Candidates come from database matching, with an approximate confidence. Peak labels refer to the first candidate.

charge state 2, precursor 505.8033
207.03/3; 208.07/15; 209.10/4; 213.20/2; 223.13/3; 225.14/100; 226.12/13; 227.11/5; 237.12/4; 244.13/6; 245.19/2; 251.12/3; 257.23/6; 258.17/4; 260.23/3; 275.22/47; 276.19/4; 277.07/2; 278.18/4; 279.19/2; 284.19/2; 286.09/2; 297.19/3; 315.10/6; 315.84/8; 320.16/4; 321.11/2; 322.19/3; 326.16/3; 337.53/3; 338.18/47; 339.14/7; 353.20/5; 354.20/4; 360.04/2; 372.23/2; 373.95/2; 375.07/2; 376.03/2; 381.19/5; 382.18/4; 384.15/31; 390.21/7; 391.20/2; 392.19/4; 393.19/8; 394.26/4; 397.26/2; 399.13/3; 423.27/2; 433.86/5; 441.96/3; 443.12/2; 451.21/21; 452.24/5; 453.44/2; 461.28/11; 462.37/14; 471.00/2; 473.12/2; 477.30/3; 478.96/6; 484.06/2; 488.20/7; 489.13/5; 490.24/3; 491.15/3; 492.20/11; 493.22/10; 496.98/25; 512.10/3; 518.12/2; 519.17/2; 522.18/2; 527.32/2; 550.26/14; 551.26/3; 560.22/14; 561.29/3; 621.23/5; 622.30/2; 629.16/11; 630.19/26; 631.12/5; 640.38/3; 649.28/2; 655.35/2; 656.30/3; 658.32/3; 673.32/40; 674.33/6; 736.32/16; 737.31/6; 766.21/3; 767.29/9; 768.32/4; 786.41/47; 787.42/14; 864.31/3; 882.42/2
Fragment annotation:
b2-H2O: 207.03
b2: 225.14
y2: 275.22
b3-H2O: 320.16
b3: 338.18
y3: 390.21
y3 isotope: 391.20
b4: 451.21
b4 isotope: 452.24
y4: 461.28
y8 2+: 462.37
prec-H2O 2+: 496.98
b5: 550.26
b5 isotope: 551.26
y5: 560.22
y5 isotope: 561.29
b6: 621.23
b6 isotope: 622.30
y6-H2O: 655.35
y6: 673.32
y6 isotope: 674.33
b7: 736.32
b7 isotope: 737.31
y7: 786.41
y7 isotope: 787.42
Match: SHILVADKK, 0.99
Precursor mass error: +0.0 ppm
Share of listed intensity explained: 56%
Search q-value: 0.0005
From protein: Foldase protein PrsA (prsA, P24327)
Specificity: one end was not made by the enzyme
Order not fixed by the main ion series: none

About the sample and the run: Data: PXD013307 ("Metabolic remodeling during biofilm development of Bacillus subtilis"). The sample under study is from Bacillus subtilis subsp. subtilis NCIB 3610 = ATCC 6051 = DSM 10. Sample details: strain: NCIB 3610; material: pellicle biofilm cells; time: 32 h. Digestion protease: trypsin. Fragment ions were generated by HCD. Fragment m/z values are accurate only to about 0.5.